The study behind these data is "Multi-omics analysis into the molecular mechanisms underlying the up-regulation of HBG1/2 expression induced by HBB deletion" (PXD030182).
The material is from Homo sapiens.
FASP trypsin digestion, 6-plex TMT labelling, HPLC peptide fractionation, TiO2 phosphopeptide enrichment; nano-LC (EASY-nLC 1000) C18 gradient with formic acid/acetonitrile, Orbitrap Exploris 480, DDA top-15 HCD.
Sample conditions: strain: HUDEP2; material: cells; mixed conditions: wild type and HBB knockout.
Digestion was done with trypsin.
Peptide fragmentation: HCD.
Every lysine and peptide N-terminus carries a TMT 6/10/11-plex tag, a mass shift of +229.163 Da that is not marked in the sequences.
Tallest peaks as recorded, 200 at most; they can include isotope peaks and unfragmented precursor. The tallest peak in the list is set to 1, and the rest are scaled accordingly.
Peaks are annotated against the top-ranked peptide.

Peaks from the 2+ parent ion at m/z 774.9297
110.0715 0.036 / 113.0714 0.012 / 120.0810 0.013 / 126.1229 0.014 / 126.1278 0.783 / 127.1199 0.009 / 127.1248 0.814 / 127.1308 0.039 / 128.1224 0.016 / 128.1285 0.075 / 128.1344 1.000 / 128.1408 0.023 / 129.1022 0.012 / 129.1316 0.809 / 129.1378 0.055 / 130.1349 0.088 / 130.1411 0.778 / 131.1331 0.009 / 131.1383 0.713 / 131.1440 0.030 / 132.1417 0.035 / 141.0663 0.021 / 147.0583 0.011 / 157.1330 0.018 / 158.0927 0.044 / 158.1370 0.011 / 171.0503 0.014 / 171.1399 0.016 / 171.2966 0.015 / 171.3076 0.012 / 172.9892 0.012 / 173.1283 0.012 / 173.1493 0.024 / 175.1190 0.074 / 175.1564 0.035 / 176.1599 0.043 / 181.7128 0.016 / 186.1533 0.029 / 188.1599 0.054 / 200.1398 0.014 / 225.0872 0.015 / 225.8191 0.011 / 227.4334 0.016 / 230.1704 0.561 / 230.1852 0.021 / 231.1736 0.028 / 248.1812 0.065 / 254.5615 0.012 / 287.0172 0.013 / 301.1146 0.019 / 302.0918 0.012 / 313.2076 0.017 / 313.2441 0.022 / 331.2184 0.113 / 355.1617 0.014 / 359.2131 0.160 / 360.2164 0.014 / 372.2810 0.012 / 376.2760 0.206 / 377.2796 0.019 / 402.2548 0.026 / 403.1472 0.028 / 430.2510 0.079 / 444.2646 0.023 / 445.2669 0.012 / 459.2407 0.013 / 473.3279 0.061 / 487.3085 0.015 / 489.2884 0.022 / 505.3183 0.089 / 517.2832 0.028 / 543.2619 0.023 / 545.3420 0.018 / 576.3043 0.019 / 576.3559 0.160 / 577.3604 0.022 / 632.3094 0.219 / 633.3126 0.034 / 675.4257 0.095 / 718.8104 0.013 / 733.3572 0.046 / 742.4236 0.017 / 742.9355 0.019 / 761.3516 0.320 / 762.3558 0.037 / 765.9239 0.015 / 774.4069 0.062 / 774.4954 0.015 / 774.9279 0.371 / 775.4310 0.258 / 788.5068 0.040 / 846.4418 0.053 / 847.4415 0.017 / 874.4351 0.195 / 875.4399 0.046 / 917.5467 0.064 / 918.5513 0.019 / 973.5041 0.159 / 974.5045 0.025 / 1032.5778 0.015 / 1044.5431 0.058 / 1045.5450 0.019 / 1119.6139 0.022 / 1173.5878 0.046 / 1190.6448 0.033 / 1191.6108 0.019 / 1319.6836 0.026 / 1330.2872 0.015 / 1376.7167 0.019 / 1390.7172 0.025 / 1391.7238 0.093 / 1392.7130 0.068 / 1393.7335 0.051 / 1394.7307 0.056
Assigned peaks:
* 376.2760 = y1 +K
* 505.3183 = y2 +E
* 576.3559 = y3 +A
* 675.4257 = y4 +V
* 788.5068 = y5 +I
* 917.5467 = y6 +E
* 1032.5778 = y7 +D
* 1119.6139 = y8 +S
* 1190.6448 = y9 +A
* 359.2131 = b1 +E
* 430.2510 = b2 +A
* 517.2832 = b3 +S
* 632.3094 = b4 +D
* 761.3516 = b5 +E
* 874.4351 = b6 +I
* 973.5041 = b7 +V
* 1044.5431 = b8 +A
* 1173.5878 = b9 +E
* 487.3085 = y2-H2O
* 331.2184 = a1
* 402.2548 = a2
* 489.2884 = a3
* 733.3572 = a5
* 846.4418 = a6
* 765.9239 = precursor-H2O++
* 774.9279 = precursor++
* 403.1472 = int. ASDE
* 230.1704 = tag ion
* 126.1229 = reporter
* 126.1278 = reporter
* 127.1199 = reporter
* 127.1248 = reporter
* 127.1308 = reporter
* 128.1224 = reporter
* 128.1285 = reporter
* 128.1344 = reporter
* 128.1408 = reporter
* 129.1316 = reporter
* 129.1378 = reporter
* 130.1349 = reporter
* 130.1411 = reporter
* 131.1331 = reporter
* 131.1383 = reporter
* 131.1440 = reporter
* 132.1417 = reporter iso1
* 231.1736 = tag ion iso1
* 360.2164 = b1 iso1
* 377.2796 = y1 iso1
* 577.3604 = y3 iso1
* 633.3126 = b4 iso1
* 762.3558 = b5 iso1
* 775.4310 = precursor++ iso1
* 847.4415 = a6 iso1
* 875.4399 = b6 iso1
* 918.5513 = y6 iso1
* 974.5045 = b7 iso1
* 1045.5450 = b8 iso1
Candidates: {"EASDEIVAEK": "99%"}
Formula: C61[13C]8H115N13[15N]2O24 | Precursor error: -0.0 ppm | Share of listed intensity explained: 86% | From protein: Protein WWC2 (WWC2, Q6AWC2) | Residues: 901-910 | Protein's organism: Homo sapiens